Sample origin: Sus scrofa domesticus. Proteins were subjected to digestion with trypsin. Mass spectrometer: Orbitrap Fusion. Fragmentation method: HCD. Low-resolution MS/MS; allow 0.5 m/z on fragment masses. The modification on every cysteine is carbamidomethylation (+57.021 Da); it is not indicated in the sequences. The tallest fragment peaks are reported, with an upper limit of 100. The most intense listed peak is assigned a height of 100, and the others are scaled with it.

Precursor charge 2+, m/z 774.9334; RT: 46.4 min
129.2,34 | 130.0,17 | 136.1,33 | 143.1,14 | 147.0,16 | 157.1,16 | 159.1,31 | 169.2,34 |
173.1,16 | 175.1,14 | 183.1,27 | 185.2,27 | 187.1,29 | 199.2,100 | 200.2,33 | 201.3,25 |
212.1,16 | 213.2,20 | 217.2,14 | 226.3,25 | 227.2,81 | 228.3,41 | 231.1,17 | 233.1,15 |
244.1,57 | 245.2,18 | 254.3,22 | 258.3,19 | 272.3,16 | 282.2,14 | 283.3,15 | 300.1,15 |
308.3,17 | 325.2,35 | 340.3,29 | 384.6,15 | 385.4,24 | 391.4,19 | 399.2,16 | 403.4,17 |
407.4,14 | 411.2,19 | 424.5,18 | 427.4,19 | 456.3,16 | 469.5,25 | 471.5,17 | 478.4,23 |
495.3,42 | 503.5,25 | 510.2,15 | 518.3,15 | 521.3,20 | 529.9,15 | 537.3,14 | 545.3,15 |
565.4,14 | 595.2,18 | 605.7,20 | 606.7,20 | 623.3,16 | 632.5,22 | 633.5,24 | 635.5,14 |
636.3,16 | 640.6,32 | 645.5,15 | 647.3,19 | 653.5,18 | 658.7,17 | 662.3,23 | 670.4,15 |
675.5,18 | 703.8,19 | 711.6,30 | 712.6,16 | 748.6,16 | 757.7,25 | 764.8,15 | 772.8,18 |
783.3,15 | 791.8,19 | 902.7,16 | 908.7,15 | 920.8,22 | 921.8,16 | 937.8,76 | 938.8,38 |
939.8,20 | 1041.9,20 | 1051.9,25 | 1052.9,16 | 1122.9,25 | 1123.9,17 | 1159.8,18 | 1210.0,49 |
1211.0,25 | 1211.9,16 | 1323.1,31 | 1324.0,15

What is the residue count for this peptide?
The peptide has 14 residues.

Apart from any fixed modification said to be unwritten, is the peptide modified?
No, none.

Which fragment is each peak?
503.5 = y4, 640.6 = y5 +H, 711.6 = y6 +A, 937.8 = y8 +PE, 469.5 = y8(2+), 1051.9 = y9 +N, 1122.9 = y10 +A, 1210.0 = y11 +S, 605.7 = y11(2+), 1323.1 = y12 +L, 227.2 = b2 +LI, 340.3 = b3 +L, 427.4 = b4 +S, 199.2 = a2, 159.1 = immonium W, 712.6 = y6 iso1, 938.8 = y8 iso1, 1052.9 = y9 iso1, 1123.9 = y10 iso1, 1211.0 = y11 iso1, 1324.0 = y12 iso1

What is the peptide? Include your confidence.
LILSANPEAHGLWK (prob. 99%)

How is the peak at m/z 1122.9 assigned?
m/z 1122.9 is assigned as y10, that is, the last 10 residues (ANPEAHGLWK), charge 1+.

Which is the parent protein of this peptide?
Galectin-3-binding protein (A0A8D0T0P5), residues 255 to 268; it is shared, with other genes numbering 21.

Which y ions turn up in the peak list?
y4, y5, y6, y8, y9, y10, y11 and y12.

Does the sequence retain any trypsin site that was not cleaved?
None.